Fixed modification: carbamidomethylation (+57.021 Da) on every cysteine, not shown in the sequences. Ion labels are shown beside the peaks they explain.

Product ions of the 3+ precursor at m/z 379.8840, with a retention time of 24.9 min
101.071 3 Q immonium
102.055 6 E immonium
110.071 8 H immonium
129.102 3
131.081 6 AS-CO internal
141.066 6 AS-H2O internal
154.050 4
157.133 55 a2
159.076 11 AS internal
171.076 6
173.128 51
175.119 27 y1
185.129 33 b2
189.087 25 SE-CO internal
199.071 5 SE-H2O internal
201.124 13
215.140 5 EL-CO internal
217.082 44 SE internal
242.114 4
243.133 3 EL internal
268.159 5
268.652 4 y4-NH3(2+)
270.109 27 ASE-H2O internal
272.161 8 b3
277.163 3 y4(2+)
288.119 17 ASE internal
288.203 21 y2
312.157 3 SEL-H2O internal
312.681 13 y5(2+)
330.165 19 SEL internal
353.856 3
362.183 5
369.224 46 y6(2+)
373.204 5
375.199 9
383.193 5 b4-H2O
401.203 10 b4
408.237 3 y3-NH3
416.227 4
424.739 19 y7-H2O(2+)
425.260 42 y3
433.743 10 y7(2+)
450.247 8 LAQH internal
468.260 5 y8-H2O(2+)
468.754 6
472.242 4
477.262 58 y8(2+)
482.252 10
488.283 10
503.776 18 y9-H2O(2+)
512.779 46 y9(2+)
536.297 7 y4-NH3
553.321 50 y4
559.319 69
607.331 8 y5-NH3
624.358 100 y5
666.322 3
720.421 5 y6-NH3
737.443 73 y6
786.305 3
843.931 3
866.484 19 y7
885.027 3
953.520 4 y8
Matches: {"IASELAQHIR": 0.99}
Monoisotopic mass: 1136.6302 Da; Precursor error: -0.0 ppm; Neutral mass: 1136.630 Da

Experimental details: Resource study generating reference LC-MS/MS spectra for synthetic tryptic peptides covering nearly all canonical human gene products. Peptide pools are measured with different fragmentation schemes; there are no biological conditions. Sample conditions: run type: standard. The data were collected using HCD fragmentation. The peptides are synthetic standards.